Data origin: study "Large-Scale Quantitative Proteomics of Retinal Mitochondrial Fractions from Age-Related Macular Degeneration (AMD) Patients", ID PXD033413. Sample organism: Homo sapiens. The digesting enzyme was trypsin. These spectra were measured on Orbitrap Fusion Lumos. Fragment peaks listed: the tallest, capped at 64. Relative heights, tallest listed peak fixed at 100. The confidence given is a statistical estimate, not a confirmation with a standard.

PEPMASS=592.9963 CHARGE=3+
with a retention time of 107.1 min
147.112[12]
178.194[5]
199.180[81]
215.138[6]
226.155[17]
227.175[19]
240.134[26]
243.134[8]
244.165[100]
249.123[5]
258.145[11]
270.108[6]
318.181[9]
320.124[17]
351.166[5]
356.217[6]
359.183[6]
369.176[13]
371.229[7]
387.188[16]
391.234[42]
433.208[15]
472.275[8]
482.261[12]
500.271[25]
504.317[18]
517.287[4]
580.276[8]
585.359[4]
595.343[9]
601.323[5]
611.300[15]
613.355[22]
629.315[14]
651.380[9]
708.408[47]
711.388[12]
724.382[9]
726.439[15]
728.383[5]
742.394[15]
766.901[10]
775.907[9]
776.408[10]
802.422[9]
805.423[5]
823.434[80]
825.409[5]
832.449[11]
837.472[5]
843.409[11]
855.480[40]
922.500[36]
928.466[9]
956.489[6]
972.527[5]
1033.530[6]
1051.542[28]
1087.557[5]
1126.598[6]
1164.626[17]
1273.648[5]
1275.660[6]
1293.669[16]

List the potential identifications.
IIEKEIEVDGFLFPK
Probability correct: 0.99

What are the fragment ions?
y1 = 147.112; a2 = 199.180; int(IE-28) = 215.138; y2-18 = 226.155; b2 = 227.175; int(EK-18) = 240.134; int(IE) = 243.134; y2 = 244.165; int(EK) = 258.145; int(GFL) = 318.181; int(DGF) = 320.124; b3 = 356.217; int(EKE-18) = 369.176; int(IEK) = 371.229; int(EKE) = 387.188; y3 = 391.234; int(DGFL) = 433.208; int(IEKE) = 500.271; y4 = 504.317; a5 = 585.359; b5-18 = 595.343; b5 = 613.355; y5 = 651.380; y6 = 708.408; y12^2+ = 711.388; b6 = 726.439; y13-18^2+ = 766.901; y13^2+ = 775.907; y13^2+ isotope = 776.408; y7-18 = 805.423; y7 = 823.434; y14^2+ = 832.449; b7-18 = 837.472; b7 = 855.480; y8 = 922.500; y9-18 = 1033.530; y9 = 1051.542; b10 = 1126.598; y10 = 1164.626; y11-18 = 1275.660; y11 = 1293.669

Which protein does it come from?
Sterol 26-hydroxylase, mitochondrial (CYP27A1, Q02318), residues 406 to 420.

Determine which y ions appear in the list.
y1, y2, y3, y4, y5, y6, y7, y8, y9, y10, y11, y12, y13 and y14.